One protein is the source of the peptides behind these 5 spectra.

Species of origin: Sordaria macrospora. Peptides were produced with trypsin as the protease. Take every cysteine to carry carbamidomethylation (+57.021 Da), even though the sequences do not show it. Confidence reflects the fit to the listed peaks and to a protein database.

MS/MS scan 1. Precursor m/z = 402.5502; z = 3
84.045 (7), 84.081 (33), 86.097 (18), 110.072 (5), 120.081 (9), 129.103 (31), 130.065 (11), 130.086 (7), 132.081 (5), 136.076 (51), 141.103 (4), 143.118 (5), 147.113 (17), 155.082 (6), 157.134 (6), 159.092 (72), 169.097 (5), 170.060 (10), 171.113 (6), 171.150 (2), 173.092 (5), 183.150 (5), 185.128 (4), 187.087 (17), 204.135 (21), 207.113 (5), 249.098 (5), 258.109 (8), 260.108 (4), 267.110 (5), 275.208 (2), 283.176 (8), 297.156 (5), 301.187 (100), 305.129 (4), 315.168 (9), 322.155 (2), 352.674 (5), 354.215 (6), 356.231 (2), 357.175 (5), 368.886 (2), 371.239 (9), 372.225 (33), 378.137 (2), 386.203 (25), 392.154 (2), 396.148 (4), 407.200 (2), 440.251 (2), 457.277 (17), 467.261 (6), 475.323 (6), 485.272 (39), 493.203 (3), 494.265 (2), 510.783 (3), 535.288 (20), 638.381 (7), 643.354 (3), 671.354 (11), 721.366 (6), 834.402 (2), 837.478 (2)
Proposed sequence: KGEAVWYAPGK
Confidence in the match: 99%
Next best: none
Peak assignments: imm E-H2O 84.045, imm K-NH3 84.081, y(1)-H2O 129.103, y(1)-NH3 130.086, imm Y 136.076, internal-AV-CO 143.118, y(1) 147.113, internal-PG 155.082, imm W 159.092, b(2)-NH3 169.097, internal-AV 171.113, y(2) 204.135, internal-GEA 258.109, y(3)-H2O 283.176, b(3)-H2O 297.156, y(3) 301.187, b(3) 315.168, y(6)-NH3++ 352.674, y(4)-H2O 354.215, internal-GEAV 357.175, y(4) 372.225, b(4) 386.203, a(5) 457.277, b(5)-H2O 467.261, b(5) 485.272, y(5) 535.288, a(6) 643.354, b(6) 671.354, y(6) 721.366

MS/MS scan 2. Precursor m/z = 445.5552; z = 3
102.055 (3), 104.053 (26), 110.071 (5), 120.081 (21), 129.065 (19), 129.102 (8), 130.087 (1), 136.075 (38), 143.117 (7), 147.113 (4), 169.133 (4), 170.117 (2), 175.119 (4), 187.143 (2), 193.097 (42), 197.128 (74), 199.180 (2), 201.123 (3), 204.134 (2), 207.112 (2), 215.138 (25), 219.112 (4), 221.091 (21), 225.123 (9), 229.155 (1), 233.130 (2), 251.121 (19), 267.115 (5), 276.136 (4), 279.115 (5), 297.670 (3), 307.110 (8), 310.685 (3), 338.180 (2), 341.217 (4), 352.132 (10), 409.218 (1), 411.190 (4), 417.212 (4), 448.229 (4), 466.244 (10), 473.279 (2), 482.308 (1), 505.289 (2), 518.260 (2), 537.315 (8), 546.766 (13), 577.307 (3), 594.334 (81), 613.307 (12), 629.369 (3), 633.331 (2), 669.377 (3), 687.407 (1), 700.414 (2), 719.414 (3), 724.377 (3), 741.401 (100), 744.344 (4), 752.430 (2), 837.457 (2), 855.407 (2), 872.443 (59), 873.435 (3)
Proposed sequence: EIGYMFGAYRK
Confidence in the match: 99%
Next best: none
Peak assignments: a(1) 102.055, imm M 104.053, imm F 120.081, internal-GA 129.065, y(1)-H2O 129.102, y(1)-NH3 130.087, imm Y 136.075, y(1) 147.113, internal-GY-CO 193.097, a(2) 215.138, internal-GY 221.091, b(2)-H2O 225.123, internal-MF-CO 251.121, internal-FGA 276.136, internal-MF 279.115, y(5)++ 297.670, internal-GYM 352.132, internal-GAYR 448.229, y(8)++ 518.260, y(4) 537.315, y(9)++ 546.766, y(5)-NH3 577.307, y(5) 594.334, y(6)-NH3 724.377, y(6) 741.401, y(7)-NH3 855.407, y(7) 872.443

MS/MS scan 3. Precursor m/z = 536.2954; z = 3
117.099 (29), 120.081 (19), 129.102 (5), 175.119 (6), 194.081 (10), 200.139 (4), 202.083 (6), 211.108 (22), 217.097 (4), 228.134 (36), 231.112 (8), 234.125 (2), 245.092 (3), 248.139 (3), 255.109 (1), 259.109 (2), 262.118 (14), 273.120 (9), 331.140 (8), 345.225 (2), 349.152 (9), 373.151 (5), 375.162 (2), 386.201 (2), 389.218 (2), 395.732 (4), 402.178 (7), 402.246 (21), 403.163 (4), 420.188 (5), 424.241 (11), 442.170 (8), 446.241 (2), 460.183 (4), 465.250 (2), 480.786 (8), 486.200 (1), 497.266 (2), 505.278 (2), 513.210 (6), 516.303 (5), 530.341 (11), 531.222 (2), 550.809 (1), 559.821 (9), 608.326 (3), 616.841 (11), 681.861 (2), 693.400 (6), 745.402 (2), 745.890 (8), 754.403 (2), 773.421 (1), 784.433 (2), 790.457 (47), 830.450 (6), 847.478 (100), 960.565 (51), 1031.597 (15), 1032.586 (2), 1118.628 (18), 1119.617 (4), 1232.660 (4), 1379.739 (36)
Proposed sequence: VQFNSALGPYKGGLR
Confidence in the match: 99%
Next best: none
Peak assignments: imm F 120.081, y(1) 175.119, a(2) 200.139, internal-NS 202.083, b(2)-NH3 211.108, b(2) 228.134, internal-FN-CO 234.125, internal-NSA-H2O 255.109, internal-FN 262.118, internal-NSA 273.120, internal-FNS-H2O 331.140, y(3) 345.225, internal-FNS 349.152, internal-NSAL 386.201, internal-PYK 389.218, y(7)++ 395.732, y(4) 402.246, internal-FNSA 420.188, y(8)++ 424.241, internal-GPYK 446.241, y(9)++ 480.786, y(10)++ 516.303, y(5) 530.341, y(11)-H2O++ 550.809, y(11)++ 559.821, y(12)-NH3++ 608.326, y(12)++ 616.841, y(13)-NH3++ 681.861, y(6) 693.400, y(14)-H2O++ 745.402, y(14)-NH3++ 745.890, y(14)++ 754.403, y(7) 790.457, y(8)-NH3 830.450, y(8) 847.478, y(9) 960.565, y(10) 1031.597, y(11) 1118.628, y(13) 1379.739

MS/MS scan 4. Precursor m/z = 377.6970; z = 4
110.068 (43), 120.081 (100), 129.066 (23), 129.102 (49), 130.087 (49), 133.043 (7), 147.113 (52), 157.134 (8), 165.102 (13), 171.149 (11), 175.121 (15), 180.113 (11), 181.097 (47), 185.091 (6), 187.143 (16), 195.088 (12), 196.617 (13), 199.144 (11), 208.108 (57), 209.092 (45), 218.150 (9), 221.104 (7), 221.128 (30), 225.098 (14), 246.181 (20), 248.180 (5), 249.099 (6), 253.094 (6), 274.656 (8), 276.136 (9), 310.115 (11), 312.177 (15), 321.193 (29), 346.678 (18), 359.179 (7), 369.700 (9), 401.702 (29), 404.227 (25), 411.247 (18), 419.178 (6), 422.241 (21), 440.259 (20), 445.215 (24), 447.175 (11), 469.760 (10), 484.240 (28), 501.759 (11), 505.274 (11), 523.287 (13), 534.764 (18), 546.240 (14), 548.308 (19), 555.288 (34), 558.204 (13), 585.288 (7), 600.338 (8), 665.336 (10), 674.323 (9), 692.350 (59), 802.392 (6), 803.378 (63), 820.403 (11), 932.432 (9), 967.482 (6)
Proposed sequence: QPLTTFQHDGHVK
Confidence in the match: 99%
Next best: none
Peak assignments: imm F 120.081, y(1)-H2O 129.102, y(1)-NH3 130.087, y(1) 147.113, internal-GH 195.088, b(2)-H2O 208.108, b(2)-NH3 209.092, internal-HD-CO 225.098, y(2) 246.181, internal-HD 253.094, internal-FQ 276.136, internal-HDG 310.115, b(3)-H2O 321.193, y(6)++ 346.678, y(7)-H2O++ 401.702, b(4)-H2O 422.241, y(4) 440.259, internal-HDGH 447.175, y(8)++ 484.240, b(5)-H2O 523.287, b(9)++ 534.764, y(5) 555.288, y(10)++ 585.288, y(6) 692.350, y(7)-H2O 802.392, y(7)-NH3 803.378, y(7) 820.403, y(8) 967.482

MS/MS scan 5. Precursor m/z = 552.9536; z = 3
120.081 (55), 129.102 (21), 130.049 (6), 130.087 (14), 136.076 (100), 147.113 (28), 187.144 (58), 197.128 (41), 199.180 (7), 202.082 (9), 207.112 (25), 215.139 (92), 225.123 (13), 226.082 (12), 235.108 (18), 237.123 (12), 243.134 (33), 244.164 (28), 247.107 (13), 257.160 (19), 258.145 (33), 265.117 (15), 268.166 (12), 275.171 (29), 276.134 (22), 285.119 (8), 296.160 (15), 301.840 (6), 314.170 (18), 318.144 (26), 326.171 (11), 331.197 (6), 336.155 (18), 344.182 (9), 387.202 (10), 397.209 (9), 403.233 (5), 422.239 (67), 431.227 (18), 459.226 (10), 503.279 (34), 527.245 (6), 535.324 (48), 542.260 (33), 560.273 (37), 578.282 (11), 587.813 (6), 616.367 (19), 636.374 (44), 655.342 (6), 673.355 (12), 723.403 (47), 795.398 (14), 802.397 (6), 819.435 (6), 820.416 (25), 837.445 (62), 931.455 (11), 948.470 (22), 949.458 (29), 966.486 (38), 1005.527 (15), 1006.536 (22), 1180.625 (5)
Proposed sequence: ELAYTLENSTLFQK
Confidence in the match: 99%
Next best: none
Peak assignments: imm F 120.081, y(1)-H2O 129.102, y(1)-NH3 130.087, imm Y 136.076, y(1) 147.113, internal-NS 202.082, internal-AY-CO 207.112, a(2) 215.139, b(2)-H2O 225.123, internal-AY 235.108, internal-YT-CO 237.123, b(2) 243.134, internal-YT-H2O 247.107, y(2)-H2O 257.160, y(2)-NH3 258.145, internal-YT 265.117, y(4)++ 268.166, y(2) 275.171, internal-FQ 276.134, b(3)-H2O 296.160, b(3) 314.170, internal-AYT-H2O 318.144, internal-TLE-H2O 326.171, internal-AYT 336.155, internal-TLE 344.182, y(3) 422.239, b(4)-H2O 459.226, y(4) 535.324, b(5)-H2O 560.273, b(5) 578.282, y(5) 636.374, b(6)-H2O 673.355, y(6) 723.403, b(7)-H2O 802.397, y(7)-H2O 819.435, b(7) 820.416, y(7) 837.445, y(8)-H2O 948.470, y(8)-NH3 949.458, y(8) 966.486, y(10) 1180.625

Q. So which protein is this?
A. Glutamate dehydrogenase (SMACR_07546, A0A8S9A0U9).

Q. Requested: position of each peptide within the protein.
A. ELAYTLENSTLFQK (16-29), VQFNSALGPYKGGLR (68-82), EIGYMFGAYRK (161-171), QPLTTFQHDGHVK (279-291), KGEAVWYAPGK (357-367).

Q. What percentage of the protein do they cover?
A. They account for 64 of the protein's 454 residues (14%).